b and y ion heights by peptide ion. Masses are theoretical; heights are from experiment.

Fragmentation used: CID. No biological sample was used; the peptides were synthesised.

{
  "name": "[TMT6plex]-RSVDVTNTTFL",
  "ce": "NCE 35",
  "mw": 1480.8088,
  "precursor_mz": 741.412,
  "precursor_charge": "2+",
  "mass_to_charge": [279.170, 380.218, 386.271, 393.737, 444.261, 473.303, 481.266, 501.283, 551.806, 572.372, 595.309, 602.330, 675.864, 687.399, 696.356, 786.467, 795.425, 887.515, 1001.558, 1102.605, 1203.653, 1350.721],
  "ab": [9, 1, 4, 4, 4, 1, 4, 14, 37, 9, 1, 100, 67, 70, 2, 17, 6, 9, 14, 11, 19, 1],
  "assignment": ["y2", "y3", "b1", "b5++", "b6++", "b2", "y4", "b7++", "b8++", "b3", "y5", "b9++", "b10++", "b4", "y6", "b5", "y7", "b6", "b7", "b8", "b9", "b10"]
}

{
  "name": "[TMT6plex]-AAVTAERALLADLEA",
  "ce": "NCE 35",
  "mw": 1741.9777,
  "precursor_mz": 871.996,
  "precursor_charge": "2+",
  "mass_to_charge": [301.207, 372.244, 464.774, 471.313, 500.293, 556.835, 572.361, 613.377, 643.398, 648.896, 706.409, 762.951, 772.440, 827.472, 928.541, 971.552, 1100.595, 1112.662, 1171.632, 1225.747, 1272.679, 1296.784, 1371.748, 1411.811, 1442.785],
  "ab": [2, 4, 2, 4, 1, 3, 2, 7, 2, 9, 100, 14, 4, 46, 1, 4, 1, 4, 2, 3, 5, 2, 3, 1, 3],
  "assignment": ["b1", "b2", "b7++", "b3", "b8++", "b9++", "b4", "b10++", "b5", "b11++", "b12++", "b13++", "b6", "b14++", "b7", "y9", "y10", "b9", "y11", "b10", "y12", "b11", "y13", "b12", "y14"]
}

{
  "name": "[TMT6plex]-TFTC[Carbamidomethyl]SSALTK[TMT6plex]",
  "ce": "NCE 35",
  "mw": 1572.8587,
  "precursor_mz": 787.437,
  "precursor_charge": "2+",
  "mass_to_charge": [331.218, 374.742, 376.276, 477.323, 478.286, 579.334, 590.407, 622.331, 661.445, 739.365, 748.477, 826.397, 835.509, 913.429, 984.466, 995.539, 1096.587, 1097.550, 1198.598, 1243.655],
  "ab": [38, 1, 52, 78, 46, 39, 60, 3, 54, 34, 48, 26, 59, 32, 69, 56, 80, 100, 41, 57],
  "assignment": ["b1", "y5++", "y1", "y2", "b2", "b3", "y3", "y9++", "y4", "b4", "y5", "b5", "y6", "b6", "b7", "y7", "y8", "b8", "b9", "y9"]
}

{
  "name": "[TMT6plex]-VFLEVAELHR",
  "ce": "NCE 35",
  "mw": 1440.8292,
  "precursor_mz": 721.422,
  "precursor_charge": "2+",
  "mass_to_charge": [312.178, 329.239, 425.262, 476.307, 554.305, 557.306, 589.391, 625.342, 634.366, 724.410, 817.502, 853.453, 888.539, 966.537, 1017.582, 1113.605, 1130.666, 1267.725],
  "ab": [6, 50, 46, 44, 10, 1, 42, 23, 12, 2, 36, 33, 30, 38, 80, 100, 46, 20],
  "assignment": ["y2", "b1", "y3", "b2", "y4", "y9++", "b3", "y5", "b9++", "y6", "b5", "y7", "b6", "y8", "b7", "y9", "b8", "b9"]
}

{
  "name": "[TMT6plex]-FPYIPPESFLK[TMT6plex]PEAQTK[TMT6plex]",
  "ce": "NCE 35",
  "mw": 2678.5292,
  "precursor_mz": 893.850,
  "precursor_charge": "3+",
  "mass_to_charge": [376.276, 377.239, 477.323, 605.382, 630.390, 637.355, 676.419, 686.932, 750.439, 760.466, 803.982, 805.462, 847.492, 868.503, 902.514, 917.030, 944.544, 965.556, 1002.566, 1022.098, 1038.084, 1073.587, 1102.114, 1103.630, 1152.638, 1160.619, 1259.772, 1372.856, 1420.771, 1606.957, 1833.052, 1930.105],
  "ab": [5, 18, 3, 2, 5, 13, 8, 4, 36, 2, 13, 2, 1, 3, 29, 4, 1, 100, 5, 5, 1, 4, 2, 2, 62, 1, 4, 1, 1, 1, 1, 3],
  "assignment": ["y1", "b1", "y2", "y3", "y7++", "b3", "y4", "y8++", "b4", "y9++", "y10++", "y5", "b5", "y11++", "y6", "y12++", "b6", "y13++", "b13++", "y14++", "b14++", "b7", "b15++", "y15++", "b16++", "b8", "y7", "y8", "b10", "y10", "y12", "y13"]
}

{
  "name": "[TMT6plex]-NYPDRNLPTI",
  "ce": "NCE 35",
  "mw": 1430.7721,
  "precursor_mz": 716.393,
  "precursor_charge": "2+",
  "mass_to_charge": [233.150, 330.202, 344.213, 438.232, 443.286, 495.254, 507.276, 544.790, 551.796, 557.329, 600.322, 604.329, 650.846, 713.430, 719.356, 828.457, 875.457, 925.510, 989.500, 1088.573, 1102.584, 1300.685],
  "ab": [3, 29, 45, 13, 3, 28, 59, 3, 55, 6, 76, 4, 100, 1, 10, 3, 7, 69, 5, 29, 36, 1],
  "assignment": ["y2", "y3", "b1", "b5++", "y4", "b6++", "b2", "y9++", "b7++", "y5", "b8++", "b3", "b9++", "y6", "b4", "y7", "b5", "y8", "b6", "y9", "b7", "b9"]
}

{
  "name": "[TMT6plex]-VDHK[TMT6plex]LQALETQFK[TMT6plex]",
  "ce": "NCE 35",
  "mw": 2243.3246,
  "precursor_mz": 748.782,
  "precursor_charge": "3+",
  "mass_to_charge": [329.239, 376.276, 444.266, 469.795, 523.344, 526.337, 581.324, 590.366, 597.340, 625.885, 651.403, 653.882, 682.427, 752.450, 797.472, 832.511, 861.501, 881.493, 901.040, 935.035, 938.582, 958.554, 994.577, 1051.666, 1065.614, 1179.725, 1193.673, 1250.762, 1306.757, 1363.846, 1492.889],
  "ab": [10, 26, 87, 20, 44, 22, 10, 52, 2, 53, 23, 3, 53, 22, 19, 20, 20, 35, 100, 8, 3, 26, 22, 5, 21, 3, 9, 3, 7, 1, 1],
  "assignment": ["b1", "y1", "b2", "b4++", "y2", "b5++", "b3", "b6++", "y8++", "b7++", "y3", "y9++", "b8++", "y4", "b10++", "y10++", "b11++", "y5", "y11++", "b12++", "b4", "y12++", "y6", "b5", "y7", "b6", "y8", "b7", "y9", "b8", "b9"]
}

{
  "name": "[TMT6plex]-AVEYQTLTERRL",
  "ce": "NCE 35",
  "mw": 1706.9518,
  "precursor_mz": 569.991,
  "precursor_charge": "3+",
  "mass_to_charge": [222.656, 301.207, 400.276, 529.318, 590.328, 692.382, 710.885, 820.440, 921.488, 1264.662],
  "ab": [56, 11, 11, 100, 67, 33, 22, 11, 11, 22],
  "assignment": ["y3++", "b1", "b2", "b3", "y9++", "b4", "b10++", "b5", "b6", "b9"]
}

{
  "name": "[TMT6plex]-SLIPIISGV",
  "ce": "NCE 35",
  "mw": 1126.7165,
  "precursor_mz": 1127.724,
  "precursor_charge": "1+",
  "mass_to_charge": [317.202, 430.286, 543.370, 585.361, 640.423, 698.445, 753.507, 811.529, 866.591, 953.623, 1010.645],
  "ab": [4, 43, 100, 24, 9, 4, 61, 1, 70, 45, 15],
  "assignment": ["b1", "b2", "b3", "y6", "b4", "y7", "b5", "y8", "b6", "b7", "b8"]
}